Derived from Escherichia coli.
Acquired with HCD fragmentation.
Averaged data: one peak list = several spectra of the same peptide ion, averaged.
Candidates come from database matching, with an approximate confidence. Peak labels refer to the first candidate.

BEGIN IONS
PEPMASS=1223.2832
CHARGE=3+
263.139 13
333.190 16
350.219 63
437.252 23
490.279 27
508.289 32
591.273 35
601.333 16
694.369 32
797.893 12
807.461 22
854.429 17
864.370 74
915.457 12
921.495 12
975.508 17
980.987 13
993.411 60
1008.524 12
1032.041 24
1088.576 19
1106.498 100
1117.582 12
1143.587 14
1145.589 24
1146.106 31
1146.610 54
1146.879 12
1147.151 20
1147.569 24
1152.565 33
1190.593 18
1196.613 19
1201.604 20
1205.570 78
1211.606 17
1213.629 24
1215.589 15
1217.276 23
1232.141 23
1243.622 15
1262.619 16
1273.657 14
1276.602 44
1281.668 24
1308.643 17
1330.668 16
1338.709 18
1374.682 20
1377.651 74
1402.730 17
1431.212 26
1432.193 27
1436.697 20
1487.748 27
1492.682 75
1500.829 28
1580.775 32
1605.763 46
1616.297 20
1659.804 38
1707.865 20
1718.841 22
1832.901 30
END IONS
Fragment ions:
y10 1106.498
y11 1205.570
y14 1492.682
y8 864.370
y13 1377.651
b3 350.219
y9 993.411
b20++ 13C 1146.610
y15 1605.763
y12 1276.602
y30++ 1659.804
y5 591.273
y31+++ 1152.565
b5 508.289
y28++ 1580.775
b6 694.369
b20++ 1146.106
y17 1832.901
y27++ 1487.748
b5-H2O 490.279
b18++ 1032.041
b23++ 1281.668
b10 1145.589
precursor-H2O+++ 1217.276
b22++ 1232.141
b4 437.252
b7 807.461
y16 1718.841
b12 1436.697
y29++ 1616.297
b15 1707.865
b19++ 1088.576
b21++ 1196.613
b11 1308.643
b17++ 975.508
b25++ 1402.730
b15++ 854.429
y24++ 1330.668
y3 333.190
y18++ 980.987
b9 1008.524
a10 1117.582
b14++ 797.893
b8 921.495
Candidate: VLHSAWLNSHYQTGLKNLLDTAVLEGTDEESAR
Assignment confidence: 99%
Chemical formula: C160H251N45O54
Theoretical neutral mass: 3666.8278 Da
Explained intensity: 79%
Bonds covered: 25 of 32
Protein match: Magnesium-transporting ATPase, P-type 1 (mgtA, P0ABB8)
Position in protein: 399-431
Organism: Escherichia coli